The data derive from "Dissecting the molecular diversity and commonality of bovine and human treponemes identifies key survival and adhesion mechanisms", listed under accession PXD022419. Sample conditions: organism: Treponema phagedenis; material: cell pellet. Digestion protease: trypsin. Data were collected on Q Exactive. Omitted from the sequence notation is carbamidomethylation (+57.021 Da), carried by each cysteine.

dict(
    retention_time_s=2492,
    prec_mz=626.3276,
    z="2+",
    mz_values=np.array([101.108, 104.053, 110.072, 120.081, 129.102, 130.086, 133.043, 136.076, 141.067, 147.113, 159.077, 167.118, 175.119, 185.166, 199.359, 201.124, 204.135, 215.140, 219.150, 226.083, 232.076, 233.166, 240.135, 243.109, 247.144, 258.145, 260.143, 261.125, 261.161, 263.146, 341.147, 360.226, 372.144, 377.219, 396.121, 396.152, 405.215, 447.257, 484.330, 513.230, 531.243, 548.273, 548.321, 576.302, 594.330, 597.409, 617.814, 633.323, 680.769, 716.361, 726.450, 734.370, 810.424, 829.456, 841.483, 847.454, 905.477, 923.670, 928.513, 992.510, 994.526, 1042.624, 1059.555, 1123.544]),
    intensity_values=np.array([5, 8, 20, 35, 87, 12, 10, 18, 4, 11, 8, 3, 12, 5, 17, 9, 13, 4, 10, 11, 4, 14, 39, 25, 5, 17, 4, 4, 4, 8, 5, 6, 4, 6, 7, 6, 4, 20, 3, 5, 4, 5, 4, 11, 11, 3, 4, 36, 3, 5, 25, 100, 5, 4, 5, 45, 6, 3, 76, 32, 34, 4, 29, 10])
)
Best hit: KMSDEIIM[Oxidation]LR
Posterior probability: 90%
PTMs: oxidation on M8
Calculated monoisotopic mass: 1250.6363 Da
Matched intensity: 24%
Backbone bonds with an ion: 5 of 9
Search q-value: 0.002
Neutral mass: 1250.641 Da
Stretches of unproven order: D4-I6, I7-L9
Identified fragments: y8-CH4SO 928.513; y8 992.510; y9-CH4SO 1059.555; y6-CH4SO 726.450; y1 175.119; precursor-CH4SO^2 594.330; y9 1123.544; imm M 104.053; y7 905.477; a1 101.108; y7-CH4SO 841.483; b2 260.143; y4 548.321; precursor-NH3^2 617.814; y5-CH4SO 597.409
Looks chimeric with: ASVFITGESGVGK [z=2] - y1 147.113; b2 159.077; y2 204.135; b3 258.145; y4 360.226; b4 405.215; y5 447.257; y6 576.302; y7 633.323; y8 734.370; y9 847.454; y10 994.526